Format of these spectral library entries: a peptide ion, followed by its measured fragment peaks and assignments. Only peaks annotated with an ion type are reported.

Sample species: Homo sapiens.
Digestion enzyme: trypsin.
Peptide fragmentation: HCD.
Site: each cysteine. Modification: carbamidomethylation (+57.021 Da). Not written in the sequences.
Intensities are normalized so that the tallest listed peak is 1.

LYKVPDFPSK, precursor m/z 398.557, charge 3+
129.102|1.00 = y_1-H2O
690.345|0.62 = y_6
331.197|0.49 = y_3
136.076|0.33 = imm(Y)
789.413|0.30 = y_7
292.165|0.30 = int YK
120.081|0.29 = imm(F)
478.265|0.27 = y_4
391.234|0.24 = int YKV
234.144|0.15 = y_2
249.159|0.14 = a_2
147.113|0.13 = y_1
504.317|0.12 = b_4
130.086|0.09 = y_1-NH3
213.087|0.07 = int PD
360.155|0.07 = int PDF
166.102|0.07 = y_3^2+
345.676|0.06 = y_6^2+
228.170|0.06 = int KV
593.293|0.05 = y_5
185.092|0.05 = int PS
672.338|0.05 = y_6-H2O
313.187|0.05 = y_3-H2O
216.135|0.04 = y_2-H2O
540.789|0.04 = y_9^2+
440.249|0.04 = int KVPD
716.396|0.04 = b_6
405.251|0.03 = b_3
460.252|0.03 = y_4-H2O
157.097|0.03 = y_3-H2O^2+
277.155|0.03 = b_2
486.305|0.03 = b_4-H2O
358.703|0.02 = b_6^2+
332.161|0.02 = int FPS
771.405|0.02 = y_7-H2O
917.506|0.02 = y_8
101.107|0.01 = imm(K)
312.156|0.01 = int VPD
How sure: secure

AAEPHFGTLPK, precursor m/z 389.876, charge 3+
147.113|1.00 = y_1
129.102|0.78 = y_1-H2O
244.165|0.68 = y_2
120.081|0.66 = imm(F)
115.087|0.48 = a_2
662.383|0.34 = y_6
110.072|0.32 = imm(H)
130.086|0.28 = y_1-NH3
400.227|0.27 = y_7^2+
448.752|0.27 = y_8^2+
102.055|0.21 = imm(E)
653.340|0.18 = int PHFGTL
143.082|0.18 = b_2
226.155|0.13 = y_2-H2O
515.317|0.12 = y_5
799.439|0.08 = y_7
227.139|0.07 = y_2-NH3
896.494|0.07 = y_8
How sure: secure

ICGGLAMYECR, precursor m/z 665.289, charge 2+
1056.458|1.00 = y_9
136.076|0.66 = imm(Y)
829.330|0.54 = y_6
758.295|0.28 = y_5
275.080|0.24 = int CGG
274.122|0.23 = b_2
175.119|0.22 = y_1
1216.490|0.20 = y_10
627.254|0.19 = y_4
388.164|0.17 = b_4
999.438|0.17 = y_8
335.149|0.15 = y_2
133.043|0.13 = imm(C(cam))
246.127|0.12 = a_2
942.414|0.11 = y_7
360.169|0.11 = a_4
102.055|0.07 = imm(E)
299.171|0.07 = int GGLA
464.193|0.06 = y_3
How sure: secure

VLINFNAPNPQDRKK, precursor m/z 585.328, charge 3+
185.165|1.00 = a_2
771.416|0.78 = y_13^2+
575.798|0.74 = y_10-NH3^2+
213.159|0.69 = b_2
714.869|0.66 = y_12^2+
982.541|0.54 = y_8
147.113|0.44 = y_1
129.102|0.34 = y_1-H2O
657.848|0.33 = y_11^2+
491.774|0.32 = y_8^2+
120.081|0.28 = imm(F)
262.118|0.22 = int NF
130.086|0.20 = y_1-NH3
228.134|0.20 = int IN
827.953|0.19 = y_14^2+
762.902|0.19 = y_13-NH3^2+
431.311|0.16 = y_3
527.293|0.15 = y_9^2+
1053.579|0.12 = y_9
447.196|0.10 = int NFNA
200.140|0.09 = int IN-CO
965.518|0.09 = b_9-H2O
212.102|0.08 = int PN
762.406|0.08 = y_13-H2O^2+
1167.617|0.08 = y_10
234.124|0.08 = int NF-CO
101.071|0.07 = imm(Q)
386.226|0.06 = y_6^2+
649.334|0.05 = y_11-NH3^2+
483.260|0.05 = y_8-NH3^2+
341.217|0.04 = int LIN
326.243|0.04 = b_3
How sure: secure